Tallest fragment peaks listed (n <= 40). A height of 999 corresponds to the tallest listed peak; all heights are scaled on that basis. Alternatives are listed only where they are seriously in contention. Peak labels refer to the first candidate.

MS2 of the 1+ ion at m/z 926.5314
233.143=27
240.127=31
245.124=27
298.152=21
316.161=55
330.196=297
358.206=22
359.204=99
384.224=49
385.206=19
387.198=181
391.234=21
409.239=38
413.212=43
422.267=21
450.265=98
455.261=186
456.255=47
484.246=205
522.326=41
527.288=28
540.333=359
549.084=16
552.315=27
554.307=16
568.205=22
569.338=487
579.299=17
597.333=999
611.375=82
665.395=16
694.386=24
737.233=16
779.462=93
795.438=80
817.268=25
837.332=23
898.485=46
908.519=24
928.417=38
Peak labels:
ion	m/z
y2	233.143
y3	330.196
y5	540.333
y6	611.375
y8	779.462
b2	245.124
b3	316.161
b4	387.198
b5	484.246
b6	597.333
b7	694.386
b8	795.438
y5-H2O	522.326
b6-H2O	579.299
a4	359.204
a5	456.255
a6	569.338
precursor-H2O	908.519
int. PAA	240.127
int. PIPT	409.239
int. PAAPI	450.265
First choice: FPAAPIPTL
Probability correct: 99%
Alternatives: none close
Formula: C46H71N9O11
Monoisotopic mass: 925.5273 Da
Precursor error: -3.4 ppm
Share of listed intensity explained: 83%
Bonds covered: 8 of 8
Protein: Synergin gamma (SYNRG, Q9UMZ2)
Location: 380-388
Taxon: Homo sapiens
Measured neutral mass: 925.524 Da
Residues whose order the peaks leave open: none

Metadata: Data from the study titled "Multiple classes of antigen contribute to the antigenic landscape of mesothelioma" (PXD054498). Species sampled: Homo sapiens. The study maps the HLA class I immunopeptidome of mesothelioma to find candidate vaccine antigens such as cancer-testis antigens, endogenous retrovirus peptides and modified peptides. This deposit holds four pleural effusion cell samples, one per patient with epithelioid mesothelioma, each analysed once; there is no control group. Recorded for this sample: material: pleural effusion cells; clinical group: epithelioid malignant pleural mesothelioma; extract: HLA class I peptides (W6/32 immunoprecipitation). The analysis was done without digesting the sample with a protease. Data were collected on Bruker Daltonics timsTOF series.